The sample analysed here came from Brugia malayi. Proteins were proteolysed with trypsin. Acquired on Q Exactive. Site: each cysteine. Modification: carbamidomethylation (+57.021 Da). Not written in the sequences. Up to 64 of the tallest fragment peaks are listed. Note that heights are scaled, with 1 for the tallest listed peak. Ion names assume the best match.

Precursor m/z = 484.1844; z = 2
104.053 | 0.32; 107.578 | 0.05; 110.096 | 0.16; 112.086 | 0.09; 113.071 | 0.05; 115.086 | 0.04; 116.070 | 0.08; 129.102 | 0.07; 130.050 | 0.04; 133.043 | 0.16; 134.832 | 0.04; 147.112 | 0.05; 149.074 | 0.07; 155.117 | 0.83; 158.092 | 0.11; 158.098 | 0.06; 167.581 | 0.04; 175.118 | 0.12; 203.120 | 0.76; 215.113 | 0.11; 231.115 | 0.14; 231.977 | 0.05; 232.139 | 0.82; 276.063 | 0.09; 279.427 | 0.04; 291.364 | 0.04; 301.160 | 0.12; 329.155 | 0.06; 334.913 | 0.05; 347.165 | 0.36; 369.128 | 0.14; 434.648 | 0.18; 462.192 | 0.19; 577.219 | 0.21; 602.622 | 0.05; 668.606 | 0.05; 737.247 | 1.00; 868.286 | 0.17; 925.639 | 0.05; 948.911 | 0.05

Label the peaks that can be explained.
175.118 is y1 | 232.139 is y2 | 347.165 is y3 | 462.192 is y4 | 577.219 is y5 | 737.247 is y6 | 369.128 is y6 2+ | 868.286 is y7 | 434.648 is y7 2+ | 231.115 is b2 | 158.092 is y1-NH3 | 215.113 is y2-NH3 | 329.155 is y3-H2O | 203.120 is a2 | 276.063 is CD internal | 104.053 is immonium M | 112.086 is immonium R-NH3 | 133.043 is immonium C(cam)

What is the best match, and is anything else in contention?
- VMCDDN(+0.98)GR - almost certain, 99%

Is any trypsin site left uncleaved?
Missed cleavages: none.